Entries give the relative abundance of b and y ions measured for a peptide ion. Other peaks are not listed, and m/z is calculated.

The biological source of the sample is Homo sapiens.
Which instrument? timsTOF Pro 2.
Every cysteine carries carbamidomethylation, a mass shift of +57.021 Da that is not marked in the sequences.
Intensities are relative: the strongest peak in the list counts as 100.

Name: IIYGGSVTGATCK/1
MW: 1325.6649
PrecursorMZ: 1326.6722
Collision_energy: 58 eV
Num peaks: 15
307.143 21 y2
408.191 23 y3
504.282 44 b5
536.250 61 y5
591.314 28 b6
637.297 100 y6
736.366 78 y7
823.398 11 y8
848.451 23 b9
880.419 12 y9
919.488 53 b10
937.441 10 y10
1020.536 31 b11
1100.504 14 y11
1180.567 32 b12

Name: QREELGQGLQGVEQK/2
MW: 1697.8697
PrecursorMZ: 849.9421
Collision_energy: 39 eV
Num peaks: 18
275.171 21 y2
404.214 29 y3
414.210 29 b3
503.282 44 y4
543.252 7 b4
560.304 21 y5
656.336 37 b5
713.358 15 b6
841.416 100 b7
898.438 33 b8
986.527 29 y9
1011.522 37 b9
1043.548 19 y10
1139.580 40 b10
1285.675 16 y12
1295.670 23 b12
1424.713 23 b13
1552.771 7 b14

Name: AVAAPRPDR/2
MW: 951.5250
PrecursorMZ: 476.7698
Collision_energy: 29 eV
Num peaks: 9
242.150 50 b3
313.187 57 b4
387.199 100 y3
543.300 12 y4
566.341 47 b6
640.353 11 y5
711.390 35 y6
778.421 64 b8
782.427 22 y7

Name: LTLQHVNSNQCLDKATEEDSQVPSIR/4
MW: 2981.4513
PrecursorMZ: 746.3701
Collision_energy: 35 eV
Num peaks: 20
375.235 32 y3
456.282 10 b4
472.288 100 y4
568.296 27 b10^2
571.356 28 y5
593.341 19 b5
692.409 26 b6
699.415 18 y6
901.474 11 y8
912.457 43 b16^2
924.444 23 y16^2
1007.527 22 b9
1041.500 15 b18^2
1099.013 28 b19^2
1135.585 10 b10
1142.529 18 b20^2
1159.559 20 y10
1206.558 10 b21^2
1260.607 5 y11
1523.727 20 b13

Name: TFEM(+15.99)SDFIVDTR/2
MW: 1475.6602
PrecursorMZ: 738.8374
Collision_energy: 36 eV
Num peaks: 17
249.123 54 b2
276.167 58 y2
378.166 42 b3
391.194 91 y3
490.262 69 y4
525.201 100 b4
603.346 47 y5
612.233 28 b5
727.260 16 b6
750.414 39 y6
865.441 25 y7
874.329 17 b7
952.473 27 y8
987.413 28 b8
1099.509 40 y9
1201.508 42 b10
1228.551 82 y10

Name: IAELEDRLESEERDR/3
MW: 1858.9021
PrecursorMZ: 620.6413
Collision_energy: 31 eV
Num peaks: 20
288.148 68 y4^2
290.146 39 y2
396.186 69 y6^2
460.707 26 y7^2
517.249 60 y8^2
575.290 26 y4
595.300 86 y9^2
652.813 7 y10^2
671.325 19 b6
704.332 8 y5
717.334 100 y11^2
773.876 25 y12^2
791.364 56 y6
838.398 66 y13^2
873.916 8 y14^2
1033.491 21 y8
1069.552 7 b9
1156.584 22 b10
1285.627 20 b11
1414.670 22 b12

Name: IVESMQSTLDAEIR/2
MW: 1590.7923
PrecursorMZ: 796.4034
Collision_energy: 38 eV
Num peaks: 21
213.160 29 b2
288.203 25 y2
342.202 47 b3
417.246 28 y3
429.234 38 b4
488.283 53 y4
560.275 10 b5
603.310 65 y5
688.333 4 b6
716.394 39 y6
775.365 11 b7
817.441 53 y7
876.413 3 b8
904.473 100 y8
989.497 3 b9
1032.532 99 y9
1104.524 4 b10
1163.573 38 y10
1250.604 33 y11
1379.647 56 y12
1478.716 17 y13

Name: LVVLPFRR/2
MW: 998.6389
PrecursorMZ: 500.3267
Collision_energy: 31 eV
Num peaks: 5
575.341 100 y4
688.425 12 y5
787.494 30 y6
825.535 30 b7
886.562 12 y7

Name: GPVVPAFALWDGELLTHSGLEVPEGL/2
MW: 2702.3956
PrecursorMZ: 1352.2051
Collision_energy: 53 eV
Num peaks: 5
415.219 41 y4
514.287 94 y5
521.308 24 b6
668.377 63 b7
1565.836 100 b15

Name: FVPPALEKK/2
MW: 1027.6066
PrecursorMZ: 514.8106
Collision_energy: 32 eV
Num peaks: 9
247.144 79 b2
275.208 94 y2
404.250 60 y3
512.287 52 b5
517.334 15 y4
588.372 49 y5
625.371 30 b6
685.424 100 y6
782.477 100 y7

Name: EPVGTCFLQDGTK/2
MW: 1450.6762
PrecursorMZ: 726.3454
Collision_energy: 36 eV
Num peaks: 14
248.160 86 y2
305.182 100 y3
326.171 30 b3
420.209 68 y4
484.240 27 b5
548.267 77 y5
644.271 35 b6
661.352 91 y6
791.339 21 b7
808.420 68 y7
968.451 62 y8
1069.498 28 y9
1126.520 40 y10
1225.588 35 y11

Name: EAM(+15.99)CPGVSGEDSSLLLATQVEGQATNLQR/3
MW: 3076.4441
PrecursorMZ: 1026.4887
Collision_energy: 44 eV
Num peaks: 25
303.178 52 y2
416.262 30 y3
508.153 79 b4
530.305 100 y4
622.323 24 y11^2
631.352 23 y5
702.389 48 y6
708.365 93 y13^2
761.296 22 b7
830.448 10 y7
848.328 43 b8
887.469 64 y8
1016.512 22 y9
1034.392 22 b10
1115.569 48 y21^2
1115.580 55 y10
1149.419 23 b11
1159.085 60 y22^2
1243.639 25 y11
1285.656 77 y25^2
1323.483 100 b13
1344.687 25 y12
1415.724 10 y13
1549.651 21 b15
1662.735 11 b16

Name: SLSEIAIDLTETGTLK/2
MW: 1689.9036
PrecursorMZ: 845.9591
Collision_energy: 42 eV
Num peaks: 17
288.155 12 b3
417.198 81 b4
418.266 65 y4
519.314 100 y5
530.282 28 b5
601.319 11 b6
648.356 13 y6
749.404 39 y7
829.430 47 b8
862.488 28 y8
942.514 39 b9
977.515 26 y9
1090.599 27 y10
1161.636 25 y11
1274.720 40 y12
1403.763 37 y13
1490.795 12 y14

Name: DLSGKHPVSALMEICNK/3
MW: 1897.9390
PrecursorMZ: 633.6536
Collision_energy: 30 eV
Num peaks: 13
417.727 57 b8^2
461.243 28 b9^2
496.762 39 b10^2
534.270 21 y4
631.318 26 y11^2
638.326 19 b6
794.354 10 y6
834.447 21 b8
835.921 100 y15^2
992.516 36 b10
1065.507 8 y9
1105.600 21 b11
1261.628 37 y11